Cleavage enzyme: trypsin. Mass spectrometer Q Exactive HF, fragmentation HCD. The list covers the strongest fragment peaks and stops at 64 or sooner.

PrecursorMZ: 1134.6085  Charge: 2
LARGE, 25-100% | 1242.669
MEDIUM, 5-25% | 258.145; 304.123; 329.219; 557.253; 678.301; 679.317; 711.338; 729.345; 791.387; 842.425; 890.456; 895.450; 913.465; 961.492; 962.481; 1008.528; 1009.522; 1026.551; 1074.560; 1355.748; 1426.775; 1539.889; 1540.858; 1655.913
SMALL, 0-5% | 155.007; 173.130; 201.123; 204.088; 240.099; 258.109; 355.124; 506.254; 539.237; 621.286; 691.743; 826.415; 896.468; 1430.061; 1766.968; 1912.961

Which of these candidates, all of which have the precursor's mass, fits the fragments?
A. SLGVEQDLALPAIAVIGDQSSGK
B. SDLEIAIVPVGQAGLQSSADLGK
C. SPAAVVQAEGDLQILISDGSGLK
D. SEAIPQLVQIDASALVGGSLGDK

A, namely SLGVEQDLALPAIAVIGDQSSGK. Tally of matched b and y ions: 17 for A, 0 for B, 0 for C and 2 for D.

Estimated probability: 99%
Ions assigned:
m/z 173.130: a2
m/z 201.123: b2
m/z 240.099: internal-EQ-18
m/z 258.109: internal-EQ
m/z 258.145: b3
m/z 506.254: y5
m/z 621.286: y6
m/z 678.301: y7
m/z 711.338: b7-18
m/z 729.345: b7
m/z 791.387: y8
m/z 842.425: b8
m/z 890.456: y9
m/z 895.450: b9-18
m/z 913.465: b9
m/z 961.492: y10
m/z 1008.528: b10-18
m/z 1009.522: b10-17
m/z 1026.551: b10
m/z 1074.560: y11
m/z 1242.669: y13
m/z 1355.748: y14
m/z 1426.775: y15
m/z 1539.889: y16